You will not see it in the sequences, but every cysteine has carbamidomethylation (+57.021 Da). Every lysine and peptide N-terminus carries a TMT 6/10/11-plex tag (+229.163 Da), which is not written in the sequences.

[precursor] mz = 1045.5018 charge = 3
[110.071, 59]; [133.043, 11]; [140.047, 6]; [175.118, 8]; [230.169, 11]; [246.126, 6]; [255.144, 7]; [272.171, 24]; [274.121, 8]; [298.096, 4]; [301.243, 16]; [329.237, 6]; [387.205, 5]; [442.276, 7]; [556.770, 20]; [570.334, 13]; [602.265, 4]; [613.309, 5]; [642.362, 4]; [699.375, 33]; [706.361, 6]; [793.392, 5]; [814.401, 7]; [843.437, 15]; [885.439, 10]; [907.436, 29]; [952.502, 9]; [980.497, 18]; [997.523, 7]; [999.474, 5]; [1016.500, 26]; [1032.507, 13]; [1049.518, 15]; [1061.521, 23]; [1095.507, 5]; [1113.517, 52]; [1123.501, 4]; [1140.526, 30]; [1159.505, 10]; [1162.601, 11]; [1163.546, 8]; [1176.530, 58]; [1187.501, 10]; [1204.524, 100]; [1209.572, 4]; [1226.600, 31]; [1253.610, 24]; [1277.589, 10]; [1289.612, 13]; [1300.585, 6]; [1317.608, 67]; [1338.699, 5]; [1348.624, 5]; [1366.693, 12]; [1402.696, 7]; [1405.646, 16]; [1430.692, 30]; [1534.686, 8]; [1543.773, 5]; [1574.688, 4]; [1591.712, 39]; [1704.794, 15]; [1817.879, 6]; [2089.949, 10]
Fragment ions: {"110.071": "imm H", "133.043": "imm C(cam)", "175.118": "y1", "230.169": "whole tag", "246.126": "internal CL-28", "255.144": "y2-17", "272.171": "y2", "274.121": "internal CL", "298.096": "internal HC", "301.243": "a1", "329.237": "b1", "387.205": "internal CLL", "442.276": "y4", "570.334": "y5", "642.362": "b4-64", "699.375": "y6", "706.361": "b4", "793.392": "b5", "814.401": "y7", "843.437": "b6-64", "885.439": "y8", "907.436": "b6", "980.497": "b7-64", "1032.507": "y9", "1140.526": "b8-64", "1163.546": "y10", "1176.530": "a8", "1187.501": "b8-17", "1204.524": "b8", "1253.610": "b9-64", "1277.589": "y11", "1289.612": "a9", "1300.585": "b9-17", "1317.608": "b9", "1348.624": "y12", "1366.693": "b10-64", "1402.696": "a10", "1405.646": "y13", "1430.692": "b10", "1534.686": "y14", "1543.773": "b11", "1574.688": "y15-17", "1591.712": "y15", "1704.794": "y16", "1817.879": "y17"}
Likeliest peptide: VM[+15.9949]TESNHCLLIGEGANMFADEQGIPR, probability 99%
Modifications: oxidation on M2
Elemental formula: C129[13C]4H213N36[15N]O44S3
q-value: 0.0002
Species: Nematostella vectensis

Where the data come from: Sample origin: Nematostella vectensis. The sample: material: decellularized mesoglea (extracellular matrix). Proteins were cut into peptides with trypsin. Tandem mass spectra were obtained on Q Exactive.